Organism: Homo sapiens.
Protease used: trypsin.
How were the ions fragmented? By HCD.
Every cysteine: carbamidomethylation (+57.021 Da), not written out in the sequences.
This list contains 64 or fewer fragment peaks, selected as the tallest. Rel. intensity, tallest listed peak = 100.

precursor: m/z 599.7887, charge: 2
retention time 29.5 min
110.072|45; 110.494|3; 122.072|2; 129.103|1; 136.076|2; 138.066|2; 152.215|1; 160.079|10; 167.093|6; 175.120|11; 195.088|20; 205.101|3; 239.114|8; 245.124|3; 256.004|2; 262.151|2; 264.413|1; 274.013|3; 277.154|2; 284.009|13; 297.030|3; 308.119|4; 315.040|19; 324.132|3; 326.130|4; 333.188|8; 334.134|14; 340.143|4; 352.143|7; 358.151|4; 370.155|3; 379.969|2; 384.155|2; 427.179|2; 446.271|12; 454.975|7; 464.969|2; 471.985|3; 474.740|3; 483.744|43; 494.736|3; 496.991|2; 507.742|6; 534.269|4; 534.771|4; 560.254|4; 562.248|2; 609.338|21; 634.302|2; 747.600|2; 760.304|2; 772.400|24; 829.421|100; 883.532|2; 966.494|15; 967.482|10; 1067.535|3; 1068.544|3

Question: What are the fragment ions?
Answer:
m/z 175.120: y(1) +R
m/z 262.151: y(2) +S
m/z 333.188: y(3) +A
m/z 446.271: y(4) +L
m/z 609.338: y(5) +Y
m/z 772.400: y(6) +Y
m/z 829.421: y(7) +G
m/z 483.744: y(8) 2+ +H
m/z 1067.535: y(9) +T
m/z 534.269: y(9) 2+
m/z 370.155: b(3) +MTH
m/z 427.179: b(4) +G
m/z 245.124: y(2)-NH3
m/z 474.740: y(8)-H2O 2+
m/z 352.143: b(3)-H2O
m/z 205.101: a(2)
m/z 167.093: HG-CO internal
m/z 195.088: HG internal
m/z 239.114: TH internal
m/z 277.154: YL internal
m/z 358.151: HGY internal
m/z 384.155: GYY internal
m/z 110.072: immonium H
m/z 136.076: immonium Y
m/z 534.771: y(9) 2+ iso1
m/z 1068.544: y(9) iso1

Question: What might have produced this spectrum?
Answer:
  MTHGYYLASR | 99%

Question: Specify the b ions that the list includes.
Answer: b3 and b4.